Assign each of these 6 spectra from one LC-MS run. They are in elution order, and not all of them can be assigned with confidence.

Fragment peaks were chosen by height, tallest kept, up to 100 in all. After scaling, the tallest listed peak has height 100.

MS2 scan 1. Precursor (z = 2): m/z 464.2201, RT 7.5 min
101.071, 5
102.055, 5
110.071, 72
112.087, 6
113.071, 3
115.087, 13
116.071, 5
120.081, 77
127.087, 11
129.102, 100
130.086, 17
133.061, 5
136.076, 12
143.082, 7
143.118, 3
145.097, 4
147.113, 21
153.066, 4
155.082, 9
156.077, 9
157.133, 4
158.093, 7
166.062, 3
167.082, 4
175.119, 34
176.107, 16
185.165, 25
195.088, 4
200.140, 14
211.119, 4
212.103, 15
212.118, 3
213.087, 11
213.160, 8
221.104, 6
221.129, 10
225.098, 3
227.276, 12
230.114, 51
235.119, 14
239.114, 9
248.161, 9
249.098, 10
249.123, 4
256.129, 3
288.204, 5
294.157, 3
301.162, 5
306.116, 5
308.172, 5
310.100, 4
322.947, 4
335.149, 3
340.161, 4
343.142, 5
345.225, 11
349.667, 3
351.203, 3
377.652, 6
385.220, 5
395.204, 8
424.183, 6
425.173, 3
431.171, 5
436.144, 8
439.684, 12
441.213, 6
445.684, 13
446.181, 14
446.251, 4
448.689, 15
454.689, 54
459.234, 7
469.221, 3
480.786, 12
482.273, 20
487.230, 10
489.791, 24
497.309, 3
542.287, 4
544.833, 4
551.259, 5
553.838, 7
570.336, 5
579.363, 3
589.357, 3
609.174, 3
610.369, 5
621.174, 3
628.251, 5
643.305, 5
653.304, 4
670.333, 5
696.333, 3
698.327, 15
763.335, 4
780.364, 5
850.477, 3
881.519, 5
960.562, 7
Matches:
* FTTHPNPN, 55%
Marked peaks:
133.06: y1
230.11: y2
441.21: y4
340.16: y6(2+)
780.36: y7
249.12: b2
487.23: b4
698.33: b6
349.67: b6(2+)
212.10: y2-H2O
213.09: y2-NH3
424.18: y4-NH3
763.34: y7-NH3
469.22: b4-H2O
221.13: a2
459.23: a4
670.33: a6
110.07: H immonium
120.08: F immonium

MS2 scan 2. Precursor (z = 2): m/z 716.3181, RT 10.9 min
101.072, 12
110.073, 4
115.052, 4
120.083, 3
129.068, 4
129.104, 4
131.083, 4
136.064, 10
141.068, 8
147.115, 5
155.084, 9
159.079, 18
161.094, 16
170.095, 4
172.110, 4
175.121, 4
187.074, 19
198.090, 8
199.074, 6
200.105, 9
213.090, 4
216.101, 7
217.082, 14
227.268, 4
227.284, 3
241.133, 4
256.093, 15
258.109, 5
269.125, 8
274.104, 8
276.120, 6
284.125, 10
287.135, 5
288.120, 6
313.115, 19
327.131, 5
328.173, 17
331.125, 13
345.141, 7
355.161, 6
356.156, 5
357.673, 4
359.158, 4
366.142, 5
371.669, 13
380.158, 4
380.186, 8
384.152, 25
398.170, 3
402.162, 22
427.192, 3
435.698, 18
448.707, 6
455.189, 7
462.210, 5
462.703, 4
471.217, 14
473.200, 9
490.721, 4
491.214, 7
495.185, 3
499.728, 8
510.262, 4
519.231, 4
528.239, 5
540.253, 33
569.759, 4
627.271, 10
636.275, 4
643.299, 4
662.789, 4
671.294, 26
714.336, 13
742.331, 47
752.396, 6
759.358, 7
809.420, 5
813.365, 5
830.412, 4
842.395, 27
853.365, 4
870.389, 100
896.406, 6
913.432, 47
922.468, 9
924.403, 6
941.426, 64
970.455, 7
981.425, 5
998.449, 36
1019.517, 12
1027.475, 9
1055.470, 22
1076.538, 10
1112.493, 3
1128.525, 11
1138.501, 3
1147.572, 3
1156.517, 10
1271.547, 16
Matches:
* GGGRPDMAQAGGTDAA, 99%
Precursor error: +0.6 ppm
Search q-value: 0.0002
Marked peaks:
161.09: y2
276.12: y3
491.21: y6
115.05: b2
328.17: b4
540.25: b6
671.29: b7
742.33: b8
371.67: b8(2+)
870.39: b9
435.70: b9(2+)
941.43: b10
471.22: b10(2+)
998.45: b11
499.73: b11(2+)
1055.47: b12
528.24: b12(2+)
1156.52: b13
1271.55: b14
636.28: b14(2+)
258.11: y3-H2O
359.16: y4-H2O
473.20: y6-H2O
853.37: b9-NH3
924.40: b10-NH3
462.21: b10-H2O(2+)
462.70: b10-NH3(2+)
981.43: b11-NH3
490.72: b11-H2O(2+)
519.23: b12-H2O(2+)
1138.50: b13-H2O
569.76: b13-H2O(2+)
627.27: b14-H2O(2+)
662.79: b15-H2O(2+)
643.30: a7
714.34: a8
842.40: a9
913.43: a10
970.46: a11
1027.48: a12
1128.53: a13
129.07: internal-AG
200.11: internal-AQ
217.08: internal-TD
256.09: internal-GTD-H2O
274.10: internal-GTD
287.14: internal-AGGT
288.12: internal-TDA
331.13: internal-GGTD
345.14: internal-GTDA
101.07: Q immonium

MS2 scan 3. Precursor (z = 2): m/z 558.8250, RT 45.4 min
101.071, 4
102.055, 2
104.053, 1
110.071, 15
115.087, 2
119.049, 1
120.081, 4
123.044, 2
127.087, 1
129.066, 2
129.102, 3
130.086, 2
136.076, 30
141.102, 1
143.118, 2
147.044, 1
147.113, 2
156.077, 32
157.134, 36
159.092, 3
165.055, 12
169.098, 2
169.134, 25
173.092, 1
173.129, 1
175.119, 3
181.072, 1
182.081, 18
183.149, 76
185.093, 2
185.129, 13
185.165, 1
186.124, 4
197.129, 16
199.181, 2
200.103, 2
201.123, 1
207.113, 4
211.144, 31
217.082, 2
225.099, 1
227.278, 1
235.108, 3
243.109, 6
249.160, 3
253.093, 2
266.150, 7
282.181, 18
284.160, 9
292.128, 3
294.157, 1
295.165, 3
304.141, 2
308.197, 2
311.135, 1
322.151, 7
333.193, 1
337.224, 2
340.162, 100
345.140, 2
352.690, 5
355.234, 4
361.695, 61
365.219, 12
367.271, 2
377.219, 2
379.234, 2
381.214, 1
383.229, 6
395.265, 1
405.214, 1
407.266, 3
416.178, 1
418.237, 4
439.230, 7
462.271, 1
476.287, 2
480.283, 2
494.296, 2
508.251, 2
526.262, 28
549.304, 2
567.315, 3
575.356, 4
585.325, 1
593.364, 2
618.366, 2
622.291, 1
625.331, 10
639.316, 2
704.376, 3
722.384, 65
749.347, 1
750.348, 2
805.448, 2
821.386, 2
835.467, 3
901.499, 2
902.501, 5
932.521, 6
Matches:
* ALPLPVSVPSH, 99%
Precursor error: +1.4 ppm
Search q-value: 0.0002
Marked peaks:
156.08: y1
243.11: y2
340.16: y3
439.23: y4
526.26: y5
625.33: y6
722.38: y7
361.70: y7(2+)
835.47: y8
418.24: y8(2+)
932.52: y9
185.13: b2
282.18: b3
395.27: b4
225.10: y2-H2O
322.15: y3-H2O
508.25: y5-H2O
704.38: y7-H2O
352.69: y7-H2O(2+)
157.13: a2
367.27: a4
169.13: internal-PV-CO
183.15: internal-LP-CO
185.09: internal-PS
197.13: internal-PV
211.14: internal-LP
266.15: internal-PVS-H2O
284.16: internal-PVS
308.20: internal-PLP
383.23: internal-PVSV
407.27: internal-PLPV
480.28: internal-PVSVP
494.30: internal-PLPVS
567.32: internal-PVSVPS
593.36: internal-PLPVSV
110.07: H immonium

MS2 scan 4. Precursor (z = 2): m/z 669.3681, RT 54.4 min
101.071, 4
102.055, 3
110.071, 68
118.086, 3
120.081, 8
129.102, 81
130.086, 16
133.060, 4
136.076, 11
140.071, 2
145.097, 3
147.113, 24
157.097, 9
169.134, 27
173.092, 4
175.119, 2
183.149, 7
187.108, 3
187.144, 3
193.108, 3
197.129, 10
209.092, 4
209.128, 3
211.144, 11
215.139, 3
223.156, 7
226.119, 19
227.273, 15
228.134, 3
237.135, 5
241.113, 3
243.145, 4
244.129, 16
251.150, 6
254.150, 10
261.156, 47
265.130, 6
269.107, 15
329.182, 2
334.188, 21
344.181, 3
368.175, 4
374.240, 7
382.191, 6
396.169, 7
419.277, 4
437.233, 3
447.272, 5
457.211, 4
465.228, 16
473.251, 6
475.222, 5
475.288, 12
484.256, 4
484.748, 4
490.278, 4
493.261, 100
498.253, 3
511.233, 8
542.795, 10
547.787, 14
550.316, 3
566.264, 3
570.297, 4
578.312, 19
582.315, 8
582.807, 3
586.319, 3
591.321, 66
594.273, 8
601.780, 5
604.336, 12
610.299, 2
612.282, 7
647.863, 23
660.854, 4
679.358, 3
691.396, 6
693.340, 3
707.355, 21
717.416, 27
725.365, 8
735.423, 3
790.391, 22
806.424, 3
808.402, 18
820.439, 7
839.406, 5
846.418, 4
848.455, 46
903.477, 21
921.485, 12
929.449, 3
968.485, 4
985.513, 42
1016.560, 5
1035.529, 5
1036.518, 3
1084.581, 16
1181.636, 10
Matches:
* (+43.01)-IPVHMIETINK, 85%
Precursor error: +3.2 ppm
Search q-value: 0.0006
Marked peaks:
147.11: y1
261.16: y2
374.24: y3
475.29: y4
604.34: y5
717.42: y6
848.46: y7
985.51: y8
493.26: y8(2+)
1084.58: y9
542.80: y9(2+)
1181.64: y10
591.32: y10(2+)
157.10: b1
254.15: b2
490.28: b4
130.09: y1-NH3
243.15: y2-H2O
244.13: y2-NH3
586.32: y5-H2O
968.49: y8-NH3
484.26: y8-H2O(2+)
484.75: y8-NH3(2+)
582.32: y10-H2O(2+)
582.81: y10-NH3(2+)
129.10: a1
660.85: parent-NH3(2+)
169.13: internal-PV-CO
187.14: internal-TI-CO
197.13: internal-PV
215.14: internal-TI
228.13: internal-IN
237.14: internal-VH
241.11: internal-HM-CO
269.11: internal-HM
329.18: internal-TIN
334.19: internal-PVH
344.18: internal-IET
368.18: internal-VHM
382.19: internal-HMI
465.23: internal-PVHM
475.22: internal-MIET
511.23: internal-HMIE
578.31: internal-PVHMI
707.36: internal-PVHMIE
102.06: E immonium
110.07: H immonium

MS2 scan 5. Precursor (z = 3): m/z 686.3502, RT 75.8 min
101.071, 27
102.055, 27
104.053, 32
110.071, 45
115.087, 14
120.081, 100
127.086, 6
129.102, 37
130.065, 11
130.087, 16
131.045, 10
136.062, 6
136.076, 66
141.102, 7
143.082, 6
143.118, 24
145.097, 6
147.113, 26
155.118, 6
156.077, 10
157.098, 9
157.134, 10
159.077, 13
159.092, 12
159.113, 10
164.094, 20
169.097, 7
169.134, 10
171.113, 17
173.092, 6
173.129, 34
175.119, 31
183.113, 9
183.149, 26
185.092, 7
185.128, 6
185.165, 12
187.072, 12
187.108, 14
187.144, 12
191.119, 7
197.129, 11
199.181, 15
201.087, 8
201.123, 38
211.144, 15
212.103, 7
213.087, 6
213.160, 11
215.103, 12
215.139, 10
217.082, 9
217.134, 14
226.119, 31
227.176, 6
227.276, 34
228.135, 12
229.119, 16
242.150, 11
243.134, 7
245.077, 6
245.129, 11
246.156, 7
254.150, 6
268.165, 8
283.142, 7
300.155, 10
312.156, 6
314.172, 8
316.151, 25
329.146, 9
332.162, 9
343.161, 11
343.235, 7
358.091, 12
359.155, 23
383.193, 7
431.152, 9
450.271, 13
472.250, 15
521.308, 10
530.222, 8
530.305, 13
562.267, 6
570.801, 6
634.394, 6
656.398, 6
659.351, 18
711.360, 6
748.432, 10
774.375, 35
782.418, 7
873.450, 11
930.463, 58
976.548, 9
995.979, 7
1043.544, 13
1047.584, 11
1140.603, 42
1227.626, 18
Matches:
* VAYDFGPQMADLNLAFGVK via the M+1 peak, 90%
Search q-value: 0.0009
Marked peaks:
147.11: y1
450.27: y4
521.31: y5
634.39: y6
748.43: y7
976.55: y9
1047.58: y10
171.11: b2
129.10: y1-H2O
130.09: y1-NH3
143.12: a2
283.14: internal-GPQ
300.16: internal-ADL
343.16: internal-DLN
101.07: Q immonium
104.05: M immonium
120.08: F immonium
136.08: Y immonium

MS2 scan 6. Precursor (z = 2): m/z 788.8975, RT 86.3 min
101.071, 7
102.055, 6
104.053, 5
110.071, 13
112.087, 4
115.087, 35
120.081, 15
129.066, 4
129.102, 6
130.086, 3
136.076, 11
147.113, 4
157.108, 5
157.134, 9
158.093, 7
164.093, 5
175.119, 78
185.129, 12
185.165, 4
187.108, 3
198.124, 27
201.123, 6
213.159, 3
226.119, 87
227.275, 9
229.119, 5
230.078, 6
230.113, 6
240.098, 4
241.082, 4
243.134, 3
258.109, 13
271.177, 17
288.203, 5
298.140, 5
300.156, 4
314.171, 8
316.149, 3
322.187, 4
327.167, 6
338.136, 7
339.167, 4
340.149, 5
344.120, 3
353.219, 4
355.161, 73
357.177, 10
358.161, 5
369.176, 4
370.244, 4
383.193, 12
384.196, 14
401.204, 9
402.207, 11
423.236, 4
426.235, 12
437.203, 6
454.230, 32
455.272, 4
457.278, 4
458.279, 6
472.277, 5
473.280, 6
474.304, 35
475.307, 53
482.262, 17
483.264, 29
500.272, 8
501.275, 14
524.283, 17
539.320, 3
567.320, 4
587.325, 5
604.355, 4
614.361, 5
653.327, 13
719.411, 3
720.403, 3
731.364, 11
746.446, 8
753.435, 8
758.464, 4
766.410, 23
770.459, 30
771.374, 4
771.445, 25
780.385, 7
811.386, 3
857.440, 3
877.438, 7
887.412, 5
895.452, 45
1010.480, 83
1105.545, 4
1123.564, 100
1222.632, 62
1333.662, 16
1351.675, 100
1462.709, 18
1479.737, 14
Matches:
* PQEVIDELETTFR, 99%
Precursor error: +1.5 ppm
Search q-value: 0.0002
Marked peaks:
175.12: y1
322.19: y2
423.24: y3
524.28: y4
653.33: y5
766.41: y6
895.45: y7
1010.48: y8
1123.56: y9
1222.63: y10
1351.68: y11
1479.74: y12
226.12: b2
355.16: b3
454.23: b4
567.32: b5
811.39: b7
157.11: y1-H2O
158.09: y1-NH3
877.44: y7-H2O
1105.55: y9-H2O
1333.66: y11-H2O
1462.71: y12-NH3
731.36: y12-H2O(2+)
338.14: b3-NH3
437.20: b4-NH3
198.12: a2
327.17: a3
426.24: a4
539.32: a5
780.39: parent-NH3(2+)
185.17: internal-VI-CO
201.12: internal-EV-CO
213.16: internal-VI
229.12: internal-EV
230.11: internal-QE-CO
240.10: internal-QE-H2O
243.13: internal-EL
258.11: internal-QE
339.17: internal-QEV-H2O
340.15: internal-IDE-H2O
357.18: internal-QEV
358.16: internal-IDE
101.07: Q immonium
102.06: E immonium
112.09: R-NH3 immonium
120.08: F immonium

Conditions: Proteolysis was carried out with trypsin. Dissociation method: HCD.